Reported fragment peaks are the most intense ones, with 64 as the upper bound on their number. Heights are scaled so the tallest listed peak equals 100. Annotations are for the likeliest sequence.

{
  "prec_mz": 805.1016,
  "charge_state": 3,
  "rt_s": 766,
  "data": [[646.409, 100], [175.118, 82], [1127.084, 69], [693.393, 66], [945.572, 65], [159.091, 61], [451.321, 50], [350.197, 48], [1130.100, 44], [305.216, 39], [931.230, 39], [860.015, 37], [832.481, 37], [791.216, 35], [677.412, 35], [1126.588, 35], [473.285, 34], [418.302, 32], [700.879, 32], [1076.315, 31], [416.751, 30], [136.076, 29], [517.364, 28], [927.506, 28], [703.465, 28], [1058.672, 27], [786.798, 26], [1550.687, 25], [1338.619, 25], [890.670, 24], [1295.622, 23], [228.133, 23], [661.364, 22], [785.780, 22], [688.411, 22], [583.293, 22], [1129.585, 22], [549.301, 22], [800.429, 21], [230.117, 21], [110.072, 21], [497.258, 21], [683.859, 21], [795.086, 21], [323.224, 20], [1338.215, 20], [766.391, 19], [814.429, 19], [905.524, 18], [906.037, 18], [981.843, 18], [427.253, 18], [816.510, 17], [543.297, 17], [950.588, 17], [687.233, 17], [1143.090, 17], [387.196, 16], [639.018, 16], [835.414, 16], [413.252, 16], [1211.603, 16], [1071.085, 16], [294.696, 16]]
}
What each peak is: 175.12 -> y1 +R; 387.20 -> y3 +PD; 543.30 -> y4 +R; 350.20 -> y6^2 +VG; 418.30 -> b1 +[TMTpro]-L; 517.36 -> b2 +V; 646.41 -> b3 +E; 832.48 -> b4 +W; 945.57 -> b5 +I; 583.29 -> y5-NH3; 1338.62 -> y12-NH3; 413.25 -> int(WII); 159.09 -> imm(W)
Top candidate: [TMTpro]-LVEWIIVQC[Carbamidomethyl]GPDVGRPDR
Reliability: very strong, 99%
PTMs: a TMTpro tag on the N-terminus and carbamidomethylation on C9
Mass error: -3.3 ppm
Intensity explained: 29%
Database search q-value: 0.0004
From protein: Transgelin (TAGLN, Q01995)
Order taken from the database: I6-D12, V13-G14, P16-D17

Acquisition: Organism: Homo sapiens. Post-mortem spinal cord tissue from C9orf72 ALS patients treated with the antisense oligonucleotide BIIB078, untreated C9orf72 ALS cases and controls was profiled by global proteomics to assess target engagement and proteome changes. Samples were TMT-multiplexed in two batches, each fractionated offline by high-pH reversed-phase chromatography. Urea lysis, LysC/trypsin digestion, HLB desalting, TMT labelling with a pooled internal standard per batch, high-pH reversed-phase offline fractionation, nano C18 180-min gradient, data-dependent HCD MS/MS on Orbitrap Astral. Recorded for this sample: run type: fraction series; material: spinal cord tissue; extract: high-pH reversed-phase peptide fraction; fraction: 28. Protein digestion was performed with trypsin. Recorded with HCD fragmentation (instrument: Orbitrap Astral).